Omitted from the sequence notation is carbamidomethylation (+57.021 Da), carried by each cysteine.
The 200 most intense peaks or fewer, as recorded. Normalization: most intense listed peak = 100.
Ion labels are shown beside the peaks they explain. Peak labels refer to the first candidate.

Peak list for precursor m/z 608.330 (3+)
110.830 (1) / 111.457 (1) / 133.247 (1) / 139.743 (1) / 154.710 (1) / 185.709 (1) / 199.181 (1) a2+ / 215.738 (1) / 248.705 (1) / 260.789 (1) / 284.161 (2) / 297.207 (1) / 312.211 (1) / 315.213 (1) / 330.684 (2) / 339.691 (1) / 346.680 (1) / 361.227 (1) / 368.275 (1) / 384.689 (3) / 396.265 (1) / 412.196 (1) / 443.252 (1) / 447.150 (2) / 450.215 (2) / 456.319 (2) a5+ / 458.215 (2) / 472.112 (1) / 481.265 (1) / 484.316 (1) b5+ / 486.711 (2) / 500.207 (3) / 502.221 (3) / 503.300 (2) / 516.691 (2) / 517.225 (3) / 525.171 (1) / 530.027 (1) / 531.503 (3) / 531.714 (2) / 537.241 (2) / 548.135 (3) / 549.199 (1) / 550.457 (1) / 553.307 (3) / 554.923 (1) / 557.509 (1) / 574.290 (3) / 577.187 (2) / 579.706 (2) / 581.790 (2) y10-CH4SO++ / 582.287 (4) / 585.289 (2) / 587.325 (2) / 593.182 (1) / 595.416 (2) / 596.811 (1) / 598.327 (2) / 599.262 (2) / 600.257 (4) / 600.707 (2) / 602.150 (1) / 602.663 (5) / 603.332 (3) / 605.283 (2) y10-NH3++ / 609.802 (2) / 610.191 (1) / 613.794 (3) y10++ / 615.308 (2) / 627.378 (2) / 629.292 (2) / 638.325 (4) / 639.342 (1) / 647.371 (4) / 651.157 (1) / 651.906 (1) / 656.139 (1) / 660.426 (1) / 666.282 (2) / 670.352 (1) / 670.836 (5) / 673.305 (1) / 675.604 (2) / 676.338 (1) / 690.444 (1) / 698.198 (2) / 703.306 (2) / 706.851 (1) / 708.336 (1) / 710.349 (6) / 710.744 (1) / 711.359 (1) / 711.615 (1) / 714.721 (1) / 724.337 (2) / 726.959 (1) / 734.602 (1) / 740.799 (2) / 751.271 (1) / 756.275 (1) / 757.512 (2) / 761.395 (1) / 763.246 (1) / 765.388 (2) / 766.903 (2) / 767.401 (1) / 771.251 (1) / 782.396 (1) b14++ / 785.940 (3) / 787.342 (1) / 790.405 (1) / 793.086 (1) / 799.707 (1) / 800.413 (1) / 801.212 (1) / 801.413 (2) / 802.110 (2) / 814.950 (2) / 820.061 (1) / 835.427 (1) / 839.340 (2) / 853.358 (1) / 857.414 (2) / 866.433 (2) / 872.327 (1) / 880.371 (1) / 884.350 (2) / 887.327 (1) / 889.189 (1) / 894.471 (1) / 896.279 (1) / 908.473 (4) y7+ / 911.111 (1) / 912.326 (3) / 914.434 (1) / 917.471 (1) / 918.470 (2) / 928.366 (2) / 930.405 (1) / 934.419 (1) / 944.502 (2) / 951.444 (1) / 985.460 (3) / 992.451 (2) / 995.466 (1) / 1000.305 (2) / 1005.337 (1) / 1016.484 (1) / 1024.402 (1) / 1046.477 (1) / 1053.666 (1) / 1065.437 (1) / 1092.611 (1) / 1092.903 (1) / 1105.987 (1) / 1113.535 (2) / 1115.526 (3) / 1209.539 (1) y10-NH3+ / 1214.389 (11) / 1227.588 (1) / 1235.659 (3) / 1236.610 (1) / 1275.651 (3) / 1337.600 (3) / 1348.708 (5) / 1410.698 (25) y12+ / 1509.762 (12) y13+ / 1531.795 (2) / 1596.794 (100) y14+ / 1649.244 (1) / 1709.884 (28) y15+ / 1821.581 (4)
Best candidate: LLSVAINGM(+15.99)FDKEELK
Confidence in the match: 90%
Competing matches: nothing close
Modifications: oxidation on M9; Elemental formula: C81H135N19O26S; Calculated monoisotopic mass: 1821.9546 Da; Bond coverage: 8 of 15; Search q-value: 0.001; Measured neutral mass: 1821.968 Da; Residues whose order the peaks leave open: N7-M9, F10-E14, L15-K16

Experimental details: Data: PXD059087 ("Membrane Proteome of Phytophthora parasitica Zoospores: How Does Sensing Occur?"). The origin of the sample is Phytophthora nicotianae. Sample details: material: zoospore flagella membrane fraction; time: zoospore stage; medium: V8 liquid medium, then 2% water agar for 7 days, zoospores released in water; extract: membrane-enriched (Mem-PER), SDS-PAGE gel band in-gel tryptic digest. For digestion, trypsin was used. Data acquired on timsTOF Pro.